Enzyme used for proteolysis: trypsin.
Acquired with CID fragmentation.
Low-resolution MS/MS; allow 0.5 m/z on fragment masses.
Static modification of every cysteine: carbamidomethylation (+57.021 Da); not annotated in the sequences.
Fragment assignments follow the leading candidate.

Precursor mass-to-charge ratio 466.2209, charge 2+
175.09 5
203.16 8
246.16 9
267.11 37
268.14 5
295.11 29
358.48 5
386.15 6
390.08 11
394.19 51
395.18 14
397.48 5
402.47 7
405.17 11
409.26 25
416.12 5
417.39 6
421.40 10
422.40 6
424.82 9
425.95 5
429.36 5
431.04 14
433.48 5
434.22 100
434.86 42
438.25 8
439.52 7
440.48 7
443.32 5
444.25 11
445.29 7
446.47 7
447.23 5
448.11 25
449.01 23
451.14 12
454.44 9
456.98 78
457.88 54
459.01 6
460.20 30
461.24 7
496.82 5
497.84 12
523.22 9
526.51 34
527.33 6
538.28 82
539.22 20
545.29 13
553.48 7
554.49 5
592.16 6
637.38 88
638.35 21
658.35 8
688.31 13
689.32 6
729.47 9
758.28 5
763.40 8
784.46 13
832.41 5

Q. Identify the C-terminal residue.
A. R = arginine.

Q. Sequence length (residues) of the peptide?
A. Length: 7 residues.

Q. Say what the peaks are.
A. y1 +R (175.09), y2 +A (246.16), y3 +Y (409.26), y4 +E (538.28), y5 +V (637.38), y6 +F (784.46), b2 +M[Oxidation]F (295.11), b3 +V (394.19), b4 +E (523.22), a2 (267.11), a5 (658.35), parent-18^2 (456.98), b3+i (395.18), y4+i (539.22), y5+i (638.35)

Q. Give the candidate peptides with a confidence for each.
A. M[Oxidation]FVEYAR, firm, 99%

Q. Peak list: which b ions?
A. b2, b3 and b4.